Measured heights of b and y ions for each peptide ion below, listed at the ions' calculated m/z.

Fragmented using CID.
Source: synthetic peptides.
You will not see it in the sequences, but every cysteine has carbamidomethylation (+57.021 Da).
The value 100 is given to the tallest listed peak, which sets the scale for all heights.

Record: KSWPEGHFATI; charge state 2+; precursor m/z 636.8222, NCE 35
233.150 24 y2
343.169 1 b6^2
402.214 14 b3
411.698 9 b7^2
436.219 3 y8^2
451.255 4 y4
485.233 23 b8^2
499.266 3 b4
520.751 85 b9^2
529.259 4 y9^2
571.275 100 b10^2
572.775 3 y10^2
588.314 13 y5
628.309 59 b5
645.336 4 y6
685.330 4 b6
774.378 3 y7
822.389 22 b7
871.431 56 y8
969.458 13 b8
1040.495 48 b9
1057.510 13 y9
1141.542 3 b10
1144.542 19 y10

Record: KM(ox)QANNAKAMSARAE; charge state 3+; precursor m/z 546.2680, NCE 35
432.224 2 y8^2
467.742 2 y9^2
475.233 1 b4
487.248 2 b9^2
524.764 100 y10^2
533.268 2 y5
581.785 1 y11^2
617.304 2 y12^2
664.308 2 y6
681.333 7 y13^2
703.319 1 b6
735.345 6 y7
754.851 35 y14^2
774.356 2 b7
863.440 1 y8

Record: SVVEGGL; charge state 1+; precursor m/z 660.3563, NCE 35
187.108 2 b2
189.123 1 y2
246.145 4 y3
286.176 33 b3
375.187 71 y4
415.219 64 b4
472.240 54 b5
474.256 100 y5
529.262 83 b6
573.324 4 y6

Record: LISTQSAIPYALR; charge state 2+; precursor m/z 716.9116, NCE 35
227.175 2 b2
288.203 2 y2
314.207 1 b3
359.240 2 y3
509.788 1 y9^2
522.303 1 y4
543.314 5 b5
560.311 2 y10^2
603.828 3 y11^2
619.356 100 y5
630.346 3 b6
660.370 1 y12^2
701.383 9 b7
732.440 21 y6
803.477 15 y7
814.467 24 b8
890.509 26 y8
1018.568 8 y9
1074.583 2 b10
1119.616 3 y10
1145.620 2 b11
1206.648 11 y11
1258.704 2 b12

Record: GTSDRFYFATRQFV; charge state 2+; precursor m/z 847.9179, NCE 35
516.269 2 y8^2
517.237 8 b5
549.314 6 y4
573.764 3 b10^2
650.362 9 y5
651.815 23 b11^2
664.305 5 b6
667.854 100 y10^2
715.844 18 b12^2
721.399 15 y6
725.367 11 y11^2
768.883 5 y12^2
789.378 25 b13^2
819.407 3 y13^2
827.368 23 b7
868.468 15 y7
974.437 12 b8
1031.531 17 y8
1045.474 14 b9
1146.521 6 b10
1178.599 20 y9
1302.623 2 b11

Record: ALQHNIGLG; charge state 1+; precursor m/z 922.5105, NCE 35
450.246 7 b4
564.289 30 b5
610.331 17 y6
677.373 87 b6
734.394 26 b7
738.389 4 y7
847.478 100 b8
851.473 1 y8

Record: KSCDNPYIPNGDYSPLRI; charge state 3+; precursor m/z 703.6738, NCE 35
351.647 2 b6^2
433.179 10 b7^2
489.721 10 b8^2
498.340 8 y4
566.293 100 y10^2
585.372 8 y5
595.269 2 b10^2
605.235 6 b5
622.835 7 y11^2
623.780 3 b11^2
681.293 6 b12^2
748.435 5 y6
752.893 4 y13^2
762.825 8 b13^2
806.341 8 b14^2
863.462 2 y7
865.351 16 b7
867.428 1 y15^2
911.409 2 b16^2
920.484 5 y8
978.435 68 b8
989.460 4 b17^2
990.960 2 y17^2
1034.526 2 y9
1131.579 28 y10